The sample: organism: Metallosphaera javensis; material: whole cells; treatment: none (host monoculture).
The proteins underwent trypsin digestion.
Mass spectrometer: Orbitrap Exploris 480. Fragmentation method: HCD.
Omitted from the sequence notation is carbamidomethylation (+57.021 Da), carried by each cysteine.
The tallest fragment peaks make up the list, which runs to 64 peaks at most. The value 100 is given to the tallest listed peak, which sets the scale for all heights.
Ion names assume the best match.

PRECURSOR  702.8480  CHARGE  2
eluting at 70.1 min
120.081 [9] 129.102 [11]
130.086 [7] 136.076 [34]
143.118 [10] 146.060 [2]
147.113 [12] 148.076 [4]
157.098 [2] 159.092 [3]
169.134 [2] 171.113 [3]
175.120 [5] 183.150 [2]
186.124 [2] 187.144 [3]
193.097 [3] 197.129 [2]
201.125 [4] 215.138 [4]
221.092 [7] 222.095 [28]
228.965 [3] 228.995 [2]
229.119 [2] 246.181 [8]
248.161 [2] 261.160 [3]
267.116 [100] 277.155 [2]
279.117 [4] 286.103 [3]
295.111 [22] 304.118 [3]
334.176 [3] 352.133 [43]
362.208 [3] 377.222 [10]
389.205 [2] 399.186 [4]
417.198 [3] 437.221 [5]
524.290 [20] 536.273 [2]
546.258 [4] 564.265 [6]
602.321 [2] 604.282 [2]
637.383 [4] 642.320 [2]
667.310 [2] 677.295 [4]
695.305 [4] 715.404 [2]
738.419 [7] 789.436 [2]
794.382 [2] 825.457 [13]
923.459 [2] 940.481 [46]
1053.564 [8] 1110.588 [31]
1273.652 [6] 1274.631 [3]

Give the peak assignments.
120.081 is Imm-F | 129.102 is y1-H2O | 130.086 is y1-NH3 | 136.076 is Imm-Y | 143.118 is internal GL-CO | 147.113 is y1 | 171.113 is internal GL | 187.144 is internal TI-CO | 193.097 is internal YG-CO | 197.129 is internal TI-H2O | 201.125 is internal LN(+0.98)-CO | 215.138 is internal TI | 221.092 is internal YG | 229.119 is internal LN(+0.98) | 246.181 is y2 | 261.160 is internal IF | 267.116 is a2 | 279.117 is internal FM | 295.111 is b2 | 334.176 is internal YGL | 352.133 is b3 | 362.208 is internal TIF | 377.222 is y3 | 417.198 is internal LN(+0.98)ST | 524.290 is y4 | 738.419 is y6 | 825.457 is y7 | 923.459 is y8-NH3 | 940.481 is y8 | 1053.564 is y9 | 1110.588 is y10 | 1273.652 is y11

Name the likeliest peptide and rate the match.
MYGLN(+0.98)STIFMVK
Confidence: confident

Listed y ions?
y1, y2, y3, y4, y6, y7, y8, y9, y10 and y11.

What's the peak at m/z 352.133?
At m/z 352.133: b3, corresponding to the first 3 residues (MYG), charge 1+.

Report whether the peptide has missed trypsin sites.
Count: 0.

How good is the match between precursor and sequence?
Theoretical m/z 702.8487; mass error -1.0 ppm.